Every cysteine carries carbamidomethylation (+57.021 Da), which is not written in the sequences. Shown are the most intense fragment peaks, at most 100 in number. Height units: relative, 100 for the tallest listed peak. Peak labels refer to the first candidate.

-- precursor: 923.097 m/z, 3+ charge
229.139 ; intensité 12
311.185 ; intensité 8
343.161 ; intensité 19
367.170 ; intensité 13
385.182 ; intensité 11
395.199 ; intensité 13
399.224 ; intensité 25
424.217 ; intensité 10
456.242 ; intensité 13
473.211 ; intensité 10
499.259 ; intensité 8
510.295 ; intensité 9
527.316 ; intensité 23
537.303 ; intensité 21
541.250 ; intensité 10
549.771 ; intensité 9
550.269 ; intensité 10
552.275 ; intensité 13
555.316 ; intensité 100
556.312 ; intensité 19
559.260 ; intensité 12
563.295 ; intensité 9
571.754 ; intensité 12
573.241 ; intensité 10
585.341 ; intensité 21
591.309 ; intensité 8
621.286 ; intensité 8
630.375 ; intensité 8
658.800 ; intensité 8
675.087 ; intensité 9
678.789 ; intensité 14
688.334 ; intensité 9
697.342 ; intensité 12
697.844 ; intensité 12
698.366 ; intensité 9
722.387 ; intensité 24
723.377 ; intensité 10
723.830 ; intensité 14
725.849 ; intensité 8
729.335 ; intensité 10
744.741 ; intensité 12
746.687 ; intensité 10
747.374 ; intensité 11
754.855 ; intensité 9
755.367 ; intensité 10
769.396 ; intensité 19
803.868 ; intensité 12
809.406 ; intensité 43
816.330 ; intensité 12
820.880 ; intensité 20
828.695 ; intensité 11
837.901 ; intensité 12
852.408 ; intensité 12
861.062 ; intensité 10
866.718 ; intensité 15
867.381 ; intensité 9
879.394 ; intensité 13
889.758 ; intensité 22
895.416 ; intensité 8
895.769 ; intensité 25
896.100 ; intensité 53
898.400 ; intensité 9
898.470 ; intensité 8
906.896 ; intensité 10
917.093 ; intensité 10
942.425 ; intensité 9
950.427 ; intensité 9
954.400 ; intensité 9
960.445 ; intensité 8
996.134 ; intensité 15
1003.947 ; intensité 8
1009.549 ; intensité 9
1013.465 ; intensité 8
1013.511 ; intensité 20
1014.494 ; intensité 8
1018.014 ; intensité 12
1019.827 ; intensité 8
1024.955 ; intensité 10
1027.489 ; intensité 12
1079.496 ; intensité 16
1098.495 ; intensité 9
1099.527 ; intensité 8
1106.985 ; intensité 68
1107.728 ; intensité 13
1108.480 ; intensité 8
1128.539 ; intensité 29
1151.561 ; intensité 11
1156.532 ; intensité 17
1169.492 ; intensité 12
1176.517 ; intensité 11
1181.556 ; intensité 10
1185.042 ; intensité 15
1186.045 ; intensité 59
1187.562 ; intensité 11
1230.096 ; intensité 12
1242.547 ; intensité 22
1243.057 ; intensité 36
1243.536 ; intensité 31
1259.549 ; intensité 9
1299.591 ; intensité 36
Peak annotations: b(4)+ (399.224), y(3)+ (424.217), b(5)+ (456.242), a(6)+ (527.316), b(6)-H2O+ (537.303), y(4)+ (552.275), b(6)+ (555.316), y(11)-H2O++ (621.286), y(12)-H2O++ (678.789), b(14)-H2O++ (688.334), b(14)++ (697.342), b(14)++ isotope (697.844), y(6)+ (722.387), b(15)++ (754.855), y(7)+ (809.406), y(23)+++ (828.695), precursor-H2O+++ (917.093), y(18)-H2O++ (1003.947), y(9)+ (1013.511), y(20)-NH3++ (1098.495), y(20)++ (1106.985), y(10)+ (1128.539), y(21)++ (1156.532), y(22)-NH3++ (1176.517), y(22)++ (1185.042), y(23)++ (1242.547), y(23)++ isotope (1243.057), y(11)+ (1259.549)
Ranking:
  GLLDGVGMQSHINADMN[Deamidated]GFSGIQNYK (prob. 90%)
PTMs: deamidation on N17
Share of listed intensity explained: 39%
Bonds covered: 12 of 25
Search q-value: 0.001
Organism: Acetivibrio thermocellus
Observed mass: 2766.269 Da
Stretches of unproven order: G1-L3, G7-A14, G18-F19, G21-I22, N24-K26

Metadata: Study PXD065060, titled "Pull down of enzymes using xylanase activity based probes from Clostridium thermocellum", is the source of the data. In terms of species, the sample is from Acetivibrio thermocellus DSM 2360. Conditions of this sample: strain: DSM 2360; material: secretome; medium: MTC medium with cellobiose. enzyme=trypsin. Which instrument? timsTOF HT.